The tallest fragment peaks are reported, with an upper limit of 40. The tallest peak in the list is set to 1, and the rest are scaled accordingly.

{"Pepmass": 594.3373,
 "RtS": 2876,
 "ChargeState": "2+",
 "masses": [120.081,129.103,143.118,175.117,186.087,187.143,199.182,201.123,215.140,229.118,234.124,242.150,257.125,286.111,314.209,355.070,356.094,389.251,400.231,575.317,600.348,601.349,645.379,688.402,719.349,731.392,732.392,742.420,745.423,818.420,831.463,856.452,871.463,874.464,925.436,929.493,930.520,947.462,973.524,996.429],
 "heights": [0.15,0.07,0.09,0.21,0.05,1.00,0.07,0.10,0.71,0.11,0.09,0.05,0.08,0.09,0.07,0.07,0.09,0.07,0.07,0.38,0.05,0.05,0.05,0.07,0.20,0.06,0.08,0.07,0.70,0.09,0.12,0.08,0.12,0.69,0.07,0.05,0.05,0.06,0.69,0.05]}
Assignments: 175.117 y1, 187.143 a2, 201.123 int. VE-CO, 215.140 b2, 229.118 int. VE, 314.209 b3, 389.251 y3, 575.317 y5, 688.402 y6, 745.423 y7, 856.452 y8-H2O, 874.464 y8
Best candidate: TLVEGIGETIR
ID confidence: confident, 99%
Not ruled out: n/a
Mods: none | Formula: C51H90N14O18 | Monoisotopic mass: 1186.6558 Da | Error: +3.6 ppm | Backbone bonds with an ion: 7 of 10 | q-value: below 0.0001 | Protein: Aldehyde dehydrogenase family protein (BruAb1_0205, Q57FH0) | Position in protein: 92-102 | Protein's organism: Brucella abortus | Residues the ladder does not order: T1-L2, G7-E8, T9-I10

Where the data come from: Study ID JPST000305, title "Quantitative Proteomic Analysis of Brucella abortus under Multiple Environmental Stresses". The sample is from Brucella abortus. Recorded for this sample: strain: 104-M; material: cells. Proteolysis was carried out with trypsin. Spectrometer: Q Exactive.